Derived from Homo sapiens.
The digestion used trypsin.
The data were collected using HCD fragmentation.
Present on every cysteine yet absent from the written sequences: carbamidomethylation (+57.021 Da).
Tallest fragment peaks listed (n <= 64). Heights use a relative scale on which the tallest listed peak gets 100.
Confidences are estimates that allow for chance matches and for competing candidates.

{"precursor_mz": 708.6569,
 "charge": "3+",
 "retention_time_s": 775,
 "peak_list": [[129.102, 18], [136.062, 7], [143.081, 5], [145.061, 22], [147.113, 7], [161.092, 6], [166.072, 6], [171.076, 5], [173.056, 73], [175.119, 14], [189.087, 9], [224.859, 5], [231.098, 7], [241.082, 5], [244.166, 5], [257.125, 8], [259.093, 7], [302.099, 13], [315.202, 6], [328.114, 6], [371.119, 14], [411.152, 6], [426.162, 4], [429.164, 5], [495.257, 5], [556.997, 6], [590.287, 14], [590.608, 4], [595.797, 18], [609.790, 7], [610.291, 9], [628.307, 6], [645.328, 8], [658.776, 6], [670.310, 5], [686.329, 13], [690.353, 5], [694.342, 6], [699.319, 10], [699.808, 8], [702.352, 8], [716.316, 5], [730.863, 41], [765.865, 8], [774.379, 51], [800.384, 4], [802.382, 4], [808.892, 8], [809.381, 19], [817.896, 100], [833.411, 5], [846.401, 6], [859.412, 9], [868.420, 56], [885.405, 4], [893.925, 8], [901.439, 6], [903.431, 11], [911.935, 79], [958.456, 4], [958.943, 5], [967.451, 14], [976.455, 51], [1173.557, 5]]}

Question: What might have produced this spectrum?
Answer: [+43.0058]-EESTSSGNVSNRKDETNAR
Est. probability: 99%

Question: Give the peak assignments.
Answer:
mz,ion
145.061,a1
161.092,internal ST-CO
171.076,internal ST-H2O
173.056,b1
175.119,y1
189.087,internal ST
231.098,internal ET
302.099,b2
371.119,b3-H2O
495.257,y8 2+
590.287,y5
595.797,y10 2+
645.328,y11 2+
702.352,y12 2+
730.863,y13 2+
765.865,y14-NH3 2+
774.379,y14 2+
808.892,y15-H2O 2+
809.381,y15-NH3 2+
817.896,y15 2+
833.411,y7
859.412,y16-H2O 2+
868.420,y16 2+
911.935,y17 2+
967.451,y18-H2O 2+
976.455,y18 2+
1173.557,y10-NH3

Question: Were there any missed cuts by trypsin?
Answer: 2, on the C-terminal side of R12 and K13.